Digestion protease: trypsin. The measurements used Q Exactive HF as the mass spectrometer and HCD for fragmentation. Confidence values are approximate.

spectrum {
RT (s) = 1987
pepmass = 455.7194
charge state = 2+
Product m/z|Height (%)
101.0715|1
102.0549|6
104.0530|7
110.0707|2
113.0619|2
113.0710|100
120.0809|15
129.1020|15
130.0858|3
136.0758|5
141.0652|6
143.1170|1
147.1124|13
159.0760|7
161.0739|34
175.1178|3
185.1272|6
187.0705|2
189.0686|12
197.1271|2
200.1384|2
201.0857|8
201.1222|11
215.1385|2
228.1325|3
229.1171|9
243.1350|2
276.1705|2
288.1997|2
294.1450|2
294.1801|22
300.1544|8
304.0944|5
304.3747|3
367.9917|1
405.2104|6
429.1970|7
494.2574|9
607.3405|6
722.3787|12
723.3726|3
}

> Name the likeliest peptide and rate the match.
{"GMDLAEFK": 0.99}

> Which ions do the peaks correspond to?
102.0549 = imm(E) | 104.0530 = imm(M) | 120.0809 = imm(F) | 129.1020 = y1-H2O | 130.0858 = y1-NH3 | 147.1124 = y1 | 161.0739 = a2 | 189.0686 = b2 | 276.1705 = y2-H2O | 294.1801 = y2 | 300.1544 = DLA internal | 304.0944 = b3 | 405.2104 = y3-H2O | 429.1970 = DLAE internal | 494.2574 = y4 | 607.3405 = y5 | 722.3787 = y6

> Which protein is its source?
Glycine cleavage system P protein (PCOR1329_LOCUS24874, A0ABN9S0G3, Prorocentrum cordatum), residues 635 to 642 (not unique: other genes encoding it, 1).